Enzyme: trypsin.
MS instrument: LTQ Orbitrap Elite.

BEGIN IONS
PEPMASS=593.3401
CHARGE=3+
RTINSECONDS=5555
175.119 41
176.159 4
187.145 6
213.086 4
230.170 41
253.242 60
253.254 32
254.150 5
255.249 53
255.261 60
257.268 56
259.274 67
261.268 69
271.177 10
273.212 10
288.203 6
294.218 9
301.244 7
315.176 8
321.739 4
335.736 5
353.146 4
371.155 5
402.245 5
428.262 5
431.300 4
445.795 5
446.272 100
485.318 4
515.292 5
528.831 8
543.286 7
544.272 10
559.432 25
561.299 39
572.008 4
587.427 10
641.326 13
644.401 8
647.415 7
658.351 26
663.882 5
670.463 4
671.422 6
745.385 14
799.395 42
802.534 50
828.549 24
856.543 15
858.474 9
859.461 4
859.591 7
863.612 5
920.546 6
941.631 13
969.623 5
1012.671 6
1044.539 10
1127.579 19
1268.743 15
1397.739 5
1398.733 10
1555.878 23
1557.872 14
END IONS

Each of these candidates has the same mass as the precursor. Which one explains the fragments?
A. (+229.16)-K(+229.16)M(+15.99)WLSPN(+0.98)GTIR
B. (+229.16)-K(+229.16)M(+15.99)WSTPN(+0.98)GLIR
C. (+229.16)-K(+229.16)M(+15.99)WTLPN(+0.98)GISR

Answer: A ((+229.16)-K(+229.16)M(+15.99)WLSPN(+0.98)GTIR). Counting the matched b and y ions gives 11 for A, 7 for B and 6 for C.

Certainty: very high
Matched peaks:
m/z 446.27: y4
m/z 175.12: y1
m/z 230.17: tag ion
m/z 561.30: y5
m/z 658.35: y6
m/z 559.43: a1
m/z 1127.58: y10-CH4SO
m/z 1268.74: b7-CH4SO
m/z 856.54: b3-CH4SO
m/z 745.39: y7
m/z 641.33: y6-NH3
m/z 1044.54: y9
m/z 544.27: y5-NH3
m/z 271.18: y2-NH3
m/z 587.43: b1
m/z 294.22: b1++
m/z 858.47: y8
m/z 543.29: y5-H2O
m/z 288.20: y2
m/z 920.55: b3
m/z 371.16: PN(+0.98)GT internal
m/z 969.62: b4-CH4SO
m/z 428.26: y4-H2O
m/z 670.46: b2-CH4SO
m/z 572.01: p-CH4SO+++